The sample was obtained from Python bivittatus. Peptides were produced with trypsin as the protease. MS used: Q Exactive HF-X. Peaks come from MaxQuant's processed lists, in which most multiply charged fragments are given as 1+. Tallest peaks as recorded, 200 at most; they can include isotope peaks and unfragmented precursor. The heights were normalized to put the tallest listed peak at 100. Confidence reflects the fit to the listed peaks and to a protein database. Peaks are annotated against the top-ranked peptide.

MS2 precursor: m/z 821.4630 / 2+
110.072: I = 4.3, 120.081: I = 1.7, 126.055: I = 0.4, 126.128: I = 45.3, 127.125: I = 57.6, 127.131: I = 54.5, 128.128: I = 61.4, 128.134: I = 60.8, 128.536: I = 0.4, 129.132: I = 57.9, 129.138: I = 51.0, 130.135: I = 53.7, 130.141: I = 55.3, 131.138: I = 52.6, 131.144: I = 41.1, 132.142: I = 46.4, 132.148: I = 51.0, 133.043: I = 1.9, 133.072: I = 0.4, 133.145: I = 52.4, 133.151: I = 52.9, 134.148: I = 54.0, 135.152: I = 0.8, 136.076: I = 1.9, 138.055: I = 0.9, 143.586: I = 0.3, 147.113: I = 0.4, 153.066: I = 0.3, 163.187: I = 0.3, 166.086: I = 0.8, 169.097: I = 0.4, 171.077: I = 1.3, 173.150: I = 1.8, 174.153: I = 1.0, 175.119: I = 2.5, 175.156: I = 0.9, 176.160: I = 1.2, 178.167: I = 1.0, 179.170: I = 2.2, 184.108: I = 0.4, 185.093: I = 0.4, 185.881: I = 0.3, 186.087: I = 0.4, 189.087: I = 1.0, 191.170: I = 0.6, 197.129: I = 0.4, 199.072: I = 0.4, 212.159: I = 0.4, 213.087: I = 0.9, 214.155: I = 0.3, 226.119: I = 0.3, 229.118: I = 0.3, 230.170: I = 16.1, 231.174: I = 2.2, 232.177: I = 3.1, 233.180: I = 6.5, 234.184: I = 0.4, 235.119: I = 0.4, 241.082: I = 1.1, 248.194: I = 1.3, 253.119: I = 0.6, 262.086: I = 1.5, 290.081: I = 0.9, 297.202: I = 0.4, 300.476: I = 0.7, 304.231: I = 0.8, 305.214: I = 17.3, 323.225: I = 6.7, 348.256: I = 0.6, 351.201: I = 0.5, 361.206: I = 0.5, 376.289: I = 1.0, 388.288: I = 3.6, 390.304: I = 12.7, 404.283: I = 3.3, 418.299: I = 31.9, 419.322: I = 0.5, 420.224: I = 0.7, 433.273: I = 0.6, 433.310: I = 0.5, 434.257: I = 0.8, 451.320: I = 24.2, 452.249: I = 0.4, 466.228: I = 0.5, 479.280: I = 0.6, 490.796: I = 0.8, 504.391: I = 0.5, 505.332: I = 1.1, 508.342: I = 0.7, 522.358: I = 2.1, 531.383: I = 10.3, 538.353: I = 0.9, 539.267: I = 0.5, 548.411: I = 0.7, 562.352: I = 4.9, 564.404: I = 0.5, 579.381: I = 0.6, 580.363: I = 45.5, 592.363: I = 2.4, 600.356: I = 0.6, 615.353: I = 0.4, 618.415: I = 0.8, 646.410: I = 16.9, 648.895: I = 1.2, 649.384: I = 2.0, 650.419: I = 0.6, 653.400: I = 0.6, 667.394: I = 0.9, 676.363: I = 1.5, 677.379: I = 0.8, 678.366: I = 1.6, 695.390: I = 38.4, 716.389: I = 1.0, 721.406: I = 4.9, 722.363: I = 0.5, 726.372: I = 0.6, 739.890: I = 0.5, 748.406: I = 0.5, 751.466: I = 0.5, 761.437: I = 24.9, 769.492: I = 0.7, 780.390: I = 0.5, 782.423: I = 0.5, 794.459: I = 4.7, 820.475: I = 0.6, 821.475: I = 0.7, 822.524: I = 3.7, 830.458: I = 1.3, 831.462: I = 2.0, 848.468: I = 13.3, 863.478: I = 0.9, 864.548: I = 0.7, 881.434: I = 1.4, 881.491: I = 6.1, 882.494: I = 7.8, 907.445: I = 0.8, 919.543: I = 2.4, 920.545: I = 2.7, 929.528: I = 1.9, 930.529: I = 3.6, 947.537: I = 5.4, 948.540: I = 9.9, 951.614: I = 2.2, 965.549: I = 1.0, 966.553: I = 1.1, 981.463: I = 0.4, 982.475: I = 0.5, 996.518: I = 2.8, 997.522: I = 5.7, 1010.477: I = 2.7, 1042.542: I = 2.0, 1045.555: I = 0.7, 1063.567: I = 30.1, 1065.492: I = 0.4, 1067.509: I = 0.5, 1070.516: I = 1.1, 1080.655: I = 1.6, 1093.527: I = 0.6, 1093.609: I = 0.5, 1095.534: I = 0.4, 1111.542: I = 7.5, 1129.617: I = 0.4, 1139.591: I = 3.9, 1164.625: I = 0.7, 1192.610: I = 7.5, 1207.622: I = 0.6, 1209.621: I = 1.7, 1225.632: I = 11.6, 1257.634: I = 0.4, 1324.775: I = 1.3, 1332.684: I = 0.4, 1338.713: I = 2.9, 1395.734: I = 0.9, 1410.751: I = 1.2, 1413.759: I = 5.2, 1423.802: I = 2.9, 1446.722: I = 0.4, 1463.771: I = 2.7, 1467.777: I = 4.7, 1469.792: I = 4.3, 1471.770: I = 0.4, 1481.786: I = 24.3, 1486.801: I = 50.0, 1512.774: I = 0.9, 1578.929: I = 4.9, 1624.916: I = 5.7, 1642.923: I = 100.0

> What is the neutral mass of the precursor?
(m/z − 1.00728) × 2 = 1640.911 Da.

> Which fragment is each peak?
451.320 y1 +K(+304.21), 580.363 y2 +E, 695.390 y3 +N(+0.98), 794.459 y4 +V, 881.491 y5 +S, 996.518 y6 +D, 1111.542 y7 +D, 418.299 b1 +(+304.21)-I, 531.383 b2 +L, 646.410 b3 +D, 761.437 b4 +D, 848.468 b5 +S, 947.537 b6 +V, 433.310 y1-H2O, 562.352 y2-H2O, 677.379 y3-H2O, 678.366 y3-NH3, 863.478 y5-H2O, 1093.527 y7-H2O, 830.458 b5-H2O, 929.528 b6-H2O, 390.304 a1, 618.415 a3, 820.475 a5, 919.543 a6, 305.214 cleaved tag, 126.128 tag reporter, 127.125 tag reporter, 127.131 tag reporter, 128.128 tag reporter, 128.134 tag reporter, 129.132 tag reporter, 129.138 tag reporter, 130.135 tag reporter, 130.141 tag reporter, 131.138 tag reporter, 131.144 tag reporter, 132.142 tag reporter, 132.148 tag reporter, 133.145 tag reporter, 133.151 tag reporter, 134.148 tag reporter, 135.152 tag reporter, 920.545 a6 isotope

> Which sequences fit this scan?
(+304.21)-ILDDSVN(+0.98)EK(+304.21)
Probability correct: 99%
Could also be: none close